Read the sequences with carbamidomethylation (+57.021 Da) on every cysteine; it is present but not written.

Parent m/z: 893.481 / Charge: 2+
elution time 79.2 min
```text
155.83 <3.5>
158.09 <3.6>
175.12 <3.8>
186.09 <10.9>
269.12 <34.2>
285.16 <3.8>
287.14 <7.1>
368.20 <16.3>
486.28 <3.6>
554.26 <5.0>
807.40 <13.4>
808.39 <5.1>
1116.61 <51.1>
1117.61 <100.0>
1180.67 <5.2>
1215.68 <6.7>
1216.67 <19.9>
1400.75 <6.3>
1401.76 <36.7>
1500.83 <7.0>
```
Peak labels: [(175.12, "y1 +R"), (486.28, "y4 +PVD"), (807.40, "y7 +YTG"), (1116.61, "y10 +PLV"), (1215.68, "y11 +V"), (1400.75, "y13 +GQ"), (186.09, "b2 +NA"), (287.14, "b3 +T"), (269.12, "b3-H2O"), (368.20, "b4-H2O"), (554.26, "b6-NH3"), (158.09, "a2"), (285.16, "int(VGQ)")]
Proposed sequence: NATVGQVPLVYTGPVDR 99%
Mods: none
Calculated mass: 1784.9421 Da
Explained intensity: 48%
Bonds covered: 8 of 16
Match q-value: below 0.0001
Observed mass: 1784.947 Da
Stretches of unproven order: N1-A2, G5-Q6, P8-V10, Y11-G13, P14-D16

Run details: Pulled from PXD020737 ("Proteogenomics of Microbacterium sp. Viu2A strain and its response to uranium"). Taxon: Microbacterium sp. Conditions of this sample: strain: Viu2A. Digested with trypsin. These spectra were measured on Q Exactive HF.